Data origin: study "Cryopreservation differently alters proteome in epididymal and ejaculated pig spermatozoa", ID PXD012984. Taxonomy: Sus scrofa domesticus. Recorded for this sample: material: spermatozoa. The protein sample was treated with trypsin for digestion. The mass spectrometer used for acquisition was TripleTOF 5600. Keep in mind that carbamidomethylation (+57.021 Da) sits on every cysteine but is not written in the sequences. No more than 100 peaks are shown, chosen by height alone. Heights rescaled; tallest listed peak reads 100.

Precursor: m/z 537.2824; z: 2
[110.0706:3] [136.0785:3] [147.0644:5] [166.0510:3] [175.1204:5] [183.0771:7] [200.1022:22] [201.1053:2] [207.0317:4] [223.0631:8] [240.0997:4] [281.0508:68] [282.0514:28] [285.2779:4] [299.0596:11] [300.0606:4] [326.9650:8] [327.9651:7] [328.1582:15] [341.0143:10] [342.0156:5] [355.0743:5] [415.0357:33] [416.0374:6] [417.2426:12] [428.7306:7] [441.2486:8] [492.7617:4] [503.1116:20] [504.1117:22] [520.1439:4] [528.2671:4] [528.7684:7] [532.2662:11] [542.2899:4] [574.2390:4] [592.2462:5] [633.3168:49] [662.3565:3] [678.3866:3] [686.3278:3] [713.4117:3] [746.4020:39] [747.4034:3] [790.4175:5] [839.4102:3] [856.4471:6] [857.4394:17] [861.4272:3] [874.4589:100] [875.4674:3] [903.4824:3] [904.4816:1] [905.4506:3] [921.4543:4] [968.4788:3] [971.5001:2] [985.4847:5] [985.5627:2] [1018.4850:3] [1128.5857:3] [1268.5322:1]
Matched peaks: 175.1204 y(1), 417.2426 y(3), 532.2662 y(4), 633.3168 y(5), 746.4020 y(6), 874.4589 y(7), 200.1022 b(2), 328.1582 b(3), 441.2486 b(4), 542.2899 b(5), 856.4471 y(7)-H2O, 857.4394 y(7)-NH3, 428.7306 y(7)-H2O++, 985.4847 y(8)-NH3, 492.7617 y(8)-H2O++, 183.0771 b(2)-NH3, 528.2671 precursor-H2O++, 528.7684 precursor-NH3++, 201.1053 b(2) M+1, 747.4034 y(6) M+1, 875.4674 y(7) M+1
Candidate: AQQLTDLER - 0.99
Modifications: none; Calculated monoisotopic mass: 1072.5513 Da; Precursor mass error: -1.0 ppm; Explained intensity: 51%; Bonds covered: 6 of 8